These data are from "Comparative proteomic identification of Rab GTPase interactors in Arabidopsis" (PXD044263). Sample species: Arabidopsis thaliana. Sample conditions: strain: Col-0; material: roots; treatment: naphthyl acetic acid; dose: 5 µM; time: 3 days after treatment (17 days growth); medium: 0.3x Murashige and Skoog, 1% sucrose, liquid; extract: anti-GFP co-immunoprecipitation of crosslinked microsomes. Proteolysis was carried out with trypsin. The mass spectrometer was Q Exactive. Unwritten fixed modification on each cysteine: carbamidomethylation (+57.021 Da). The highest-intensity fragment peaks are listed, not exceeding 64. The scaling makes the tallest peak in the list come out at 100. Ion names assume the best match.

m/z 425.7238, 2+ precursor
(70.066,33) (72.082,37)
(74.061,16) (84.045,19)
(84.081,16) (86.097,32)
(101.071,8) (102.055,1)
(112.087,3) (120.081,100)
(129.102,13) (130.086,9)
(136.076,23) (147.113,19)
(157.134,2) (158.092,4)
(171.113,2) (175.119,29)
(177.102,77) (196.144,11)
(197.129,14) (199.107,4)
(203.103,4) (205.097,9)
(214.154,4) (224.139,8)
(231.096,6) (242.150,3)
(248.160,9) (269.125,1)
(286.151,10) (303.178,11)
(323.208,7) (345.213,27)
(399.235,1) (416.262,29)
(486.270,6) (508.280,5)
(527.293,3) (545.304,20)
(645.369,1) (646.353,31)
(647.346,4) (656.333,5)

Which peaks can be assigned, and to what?
175.12 → y1 +R
303.18 → y2 +Q
416.26 → y3 +I
545.30 → y4 +E
646.35 → y5 +T
205.10 → b2 +GF
158.09 → y1-NH3
286.15 → y2-NH3
399.24 → y3-NH3
527.29 → y4-H2O
177.10 → a2
203.10 → internal TE-CO
214.15 → internal IQ-CO
231.10 → internal TE
242.15 → internal IQ
74.06 → Imm-T
84.05 → Imm-E-H2O
86.10 → Imm-L/I
101.07 → Imm-Q
102.06 → Imm-E
112.09 → Imm-R-NH3
120.08 → Imm-F

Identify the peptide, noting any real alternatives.
GFTEIQR
Confidence in the match: 99%
Other possibilities: none

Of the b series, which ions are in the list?
b2.

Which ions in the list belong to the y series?
y1, y2, y3, y4 and y5.

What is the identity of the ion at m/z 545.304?
m/z 545.304 = y4; the last 4 residues (EIQR), charge 1+.